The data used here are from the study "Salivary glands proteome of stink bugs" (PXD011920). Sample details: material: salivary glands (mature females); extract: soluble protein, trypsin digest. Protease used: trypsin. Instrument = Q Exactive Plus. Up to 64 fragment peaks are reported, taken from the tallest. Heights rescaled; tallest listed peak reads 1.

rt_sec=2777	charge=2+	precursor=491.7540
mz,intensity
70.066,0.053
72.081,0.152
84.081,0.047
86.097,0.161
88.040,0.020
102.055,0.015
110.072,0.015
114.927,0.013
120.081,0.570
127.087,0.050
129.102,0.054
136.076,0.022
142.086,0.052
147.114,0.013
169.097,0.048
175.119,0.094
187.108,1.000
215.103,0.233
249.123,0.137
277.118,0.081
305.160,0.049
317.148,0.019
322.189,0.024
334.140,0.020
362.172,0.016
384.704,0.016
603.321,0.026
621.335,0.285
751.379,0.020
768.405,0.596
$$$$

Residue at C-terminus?
That is arginine (R).

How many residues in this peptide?
Its length is 8 residues.

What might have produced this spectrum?
DVFEGLFR (0.90)

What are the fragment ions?
72.081 is imm. V, 86.097 is imm. L/I, 88.040 is a1, 102.055 is imm. E, 120.081 is imm. F, 175.119 is y1, 187.108 is a2, 215.103 is b2, 249.123 is int. FE-CO, 277.118 is int. FE, 305.160 is y2-NH3, 322.189 is y2, 334.140 is int. FEG, 362.172 is b3, 384.704 is y6++, 603.321 is y5-H2O, 621.335 is y5, 751.379 is y6-NH3, 768.405 is y6

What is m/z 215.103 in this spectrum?
The ion at m/z 215.103 is b2, corresponding to the first 2 residues (DV), charge 1+.

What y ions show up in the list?
y1, y2, y5 and y6.